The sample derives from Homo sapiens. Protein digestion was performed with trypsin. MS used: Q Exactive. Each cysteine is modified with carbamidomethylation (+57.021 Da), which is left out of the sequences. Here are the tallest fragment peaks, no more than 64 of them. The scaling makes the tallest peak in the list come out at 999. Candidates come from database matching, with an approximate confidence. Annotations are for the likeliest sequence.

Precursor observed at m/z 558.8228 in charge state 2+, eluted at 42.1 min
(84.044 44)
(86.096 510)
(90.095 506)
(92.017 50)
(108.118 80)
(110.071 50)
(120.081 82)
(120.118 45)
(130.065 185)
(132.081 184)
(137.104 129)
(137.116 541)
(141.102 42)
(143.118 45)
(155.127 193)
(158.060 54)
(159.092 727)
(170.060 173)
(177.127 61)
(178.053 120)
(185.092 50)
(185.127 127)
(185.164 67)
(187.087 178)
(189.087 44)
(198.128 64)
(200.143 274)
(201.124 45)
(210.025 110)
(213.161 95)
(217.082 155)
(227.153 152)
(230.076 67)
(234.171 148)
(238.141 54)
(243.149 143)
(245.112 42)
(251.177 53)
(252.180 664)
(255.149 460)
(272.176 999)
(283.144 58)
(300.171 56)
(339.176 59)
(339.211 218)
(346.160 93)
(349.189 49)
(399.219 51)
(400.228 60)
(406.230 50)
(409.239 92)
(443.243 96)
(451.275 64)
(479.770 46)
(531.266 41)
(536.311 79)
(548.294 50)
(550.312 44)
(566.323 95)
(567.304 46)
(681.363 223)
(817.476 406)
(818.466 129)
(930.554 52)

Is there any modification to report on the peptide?
Yes, the peptide carries a heavy SILAC label on K3 and a heavy SILAC label on K9.

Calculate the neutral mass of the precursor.
M = (m/z − 1.00728) × 2 = 1115.631 Da.

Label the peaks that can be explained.
86.096: immonium L/I, 137.116: y1-H2O, 155.127: y1, 159.092: immonium W, 185.092: int(SP), 201.124: int(IS), 230.076: int(DN), 234.171: y2-H2O, 252.180: y2, 272.176: a2, 300.171: b2, 339.211: y3, 409.239: y7++, 550.312: parent-NH3++, 681.363: y6, 817.476: y7, 930.554: y8

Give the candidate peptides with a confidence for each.
WIK[Label:13C(6)15N(2)]DNISPK[Label:13C(6)15N(2)] - very high, 99%

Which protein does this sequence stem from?
Eukaryotic translation initiation factor 4 gamma 2 (EIF4G2, P78344), residues 753 to 761.

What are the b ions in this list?
b2.

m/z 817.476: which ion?
m/z 817.476 is y7: the last 7 residues (KDNISPK), charge 1+.

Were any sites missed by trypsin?
Missed sites: 0.